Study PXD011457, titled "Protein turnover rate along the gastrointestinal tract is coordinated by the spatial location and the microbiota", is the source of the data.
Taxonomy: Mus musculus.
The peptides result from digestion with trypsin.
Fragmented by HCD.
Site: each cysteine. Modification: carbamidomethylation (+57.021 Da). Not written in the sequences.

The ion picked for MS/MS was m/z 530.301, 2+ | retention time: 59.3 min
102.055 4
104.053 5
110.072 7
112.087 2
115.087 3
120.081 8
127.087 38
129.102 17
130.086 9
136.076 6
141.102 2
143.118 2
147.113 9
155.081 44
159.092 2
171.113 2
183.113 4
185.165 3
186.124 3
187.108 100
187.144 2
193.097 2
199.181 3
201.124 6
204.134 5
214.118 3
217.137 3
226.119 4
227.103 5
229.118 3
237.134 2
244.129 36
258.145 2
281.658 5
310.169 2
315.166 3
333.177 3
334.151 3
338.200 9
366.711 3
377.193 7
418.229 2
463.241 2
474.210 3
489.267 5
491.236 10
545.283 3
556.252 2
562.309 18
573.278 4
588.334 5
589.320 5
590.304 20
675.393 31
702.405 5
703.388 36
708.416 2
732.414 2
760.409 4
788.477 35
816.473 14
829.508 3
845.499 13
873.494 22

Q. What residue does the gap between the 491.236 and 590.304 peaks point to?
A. Observed difference: 99.068. Matching residue: valine (V). Residue mass: 99.068.

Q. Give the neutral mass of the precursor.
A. 1058.587 Da, which is the difference m/z − 1.00728 multiplied by 2.

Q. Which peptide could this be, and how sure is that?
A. {"GYRNVIIGPA": 0.99}

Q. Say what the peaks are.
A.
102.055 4 unassigned
104.053 5 unassigned
110.072 7 unassigned
112.087 2 imm(R-NH3)
115.087 3 unassigned
120.081 8 unassigned
127.087 38 internal GP-CO
129.102 17 unassigned
130.086 9 unassigned
136.076 6 imm(Y)
141.102 2 unassigned
143.118 2 internal IG-CO
147.113 9 unassigned
155.081 44 internal GP
159.092 2 unassigned
171.113 2 internal IG
183.113 4 unassigned
185.165 3 unassigned
186.124 3 internal NV-CO
187.108 100 y2+
187.144 2 unassigned
193.097 2 a2+
199.181 3 unassigned
201.124 6 unassigned
204.134 5 unassigned
214.118 3 internal NV
217.137 3 unassigned
226.119 4 y3-H2O+
227.103 5 unassigned
229.118 3 unassigned
237.134 2 unassigned
244.129 36 y3+
258.145 2 unassigned
281.658 5 unassigned
310.169 2 unassigned
315.166 3 unassigned
333.177 3 unassigned
334.151 3 unassigned
338.200 9 unassigned
366.711 3 unassigned
377.193 7 b3+
418.229 2 unassigned
463.241 2 a4+
474.210 3 b4-NH3+
489.267 5 unassigned
491.236 10 b4+
545.283 3 unassigned
556.252 2 unassigned
562.309 18 a5+
573.278 4 b5-NH3+
588.334 5 unassigned
589.320 5 unassigned
590.304 20 b5+
675.393 31 a6+
702.405 5 unassigned
703.388 36 b6+
708.416 2 unassigned
732.414 2 unassigned
760.409 4 unassigned
788.477 35 a7+
816.473 14 b7+
829.508 3 unassigned
845.499 13 a8+
873.494 22 b8+

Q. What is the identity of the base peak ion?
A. Peak at m/z 187.108, assigned y2+: the last 2 residues (PA), charge 1+.

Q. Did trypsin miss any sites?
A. 1 in total, after R3.